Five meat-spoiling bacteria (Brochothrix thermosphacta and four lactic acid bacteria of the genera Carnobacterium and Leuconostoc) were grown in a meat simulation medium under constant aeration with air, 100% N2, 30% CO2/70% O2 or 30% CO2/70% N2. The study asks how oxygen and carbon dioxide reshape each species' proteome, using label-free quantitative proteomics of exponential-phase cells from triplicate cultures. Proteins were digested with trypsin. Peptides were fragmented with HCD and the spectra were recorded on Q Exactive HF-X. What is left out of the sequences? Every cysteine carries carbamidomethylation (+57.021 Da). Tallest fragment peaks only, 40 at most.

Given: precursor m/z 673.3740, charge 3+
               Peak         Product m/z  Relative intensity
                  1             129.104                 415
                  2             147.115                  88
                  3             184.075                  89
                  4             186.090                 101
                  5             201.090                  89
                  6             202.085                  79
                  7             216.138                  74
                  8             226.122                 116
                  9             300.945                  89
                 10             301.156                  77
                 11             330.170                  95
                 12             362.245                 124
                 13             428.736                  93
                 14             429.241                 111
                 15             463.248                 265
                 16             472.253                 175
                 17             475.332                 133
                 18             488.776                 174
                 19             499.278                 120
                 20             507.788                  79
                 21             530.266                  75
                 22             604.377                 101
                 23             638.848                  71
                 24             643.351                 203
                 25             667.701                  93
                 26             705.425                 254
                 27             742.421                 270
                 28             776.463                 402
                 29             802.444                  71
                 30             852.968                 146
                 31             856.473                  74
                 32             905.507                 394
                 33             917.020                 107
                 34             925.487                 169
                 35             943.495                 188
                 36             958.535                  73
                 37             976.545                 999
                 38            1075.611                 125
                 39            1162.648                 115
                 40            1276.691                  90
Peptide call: ANKTDLVNSVAEATELSKK (prob. 99%)
PTMs: none
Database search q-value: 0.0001
Stretches of unproven order: A1-N2, S17-K18
Assigned peaks:
147.115 → y1
362.245 → y3
475.332 → y4
604.377 → y5
705.425 → y6
776.463 → y7
905.507 → y8
976.545 → y9
488.776 → y9(2+)
1075.611 → y10
1162.648 → y11
1276.691 → y12
638.848 → y12(2+)
802.444 → y15(2+)
852.968 → y16(2+)
917.020 → y17(2+)
186.090 → b2
530.266 → b5
643.351 → b6
742.421 → b7
856.473 → b8
428.736 → b8(2+)
943.495 → b9
472.253 → b9(2+)
129.104 → y1-H2O
958.535 → y9-H2O
925.487 → b9-H2O
463.248 → b9-H2O(2+)
667.701 → p-NH3(3+)
184.075 → internal-NS-H2O
201.090 → internal-AE
202.085 → internal-NS
216.138 → internal-SK
301.156 → internal-VNS
330.170 → internal-TDL
429.241 → internal-TDLV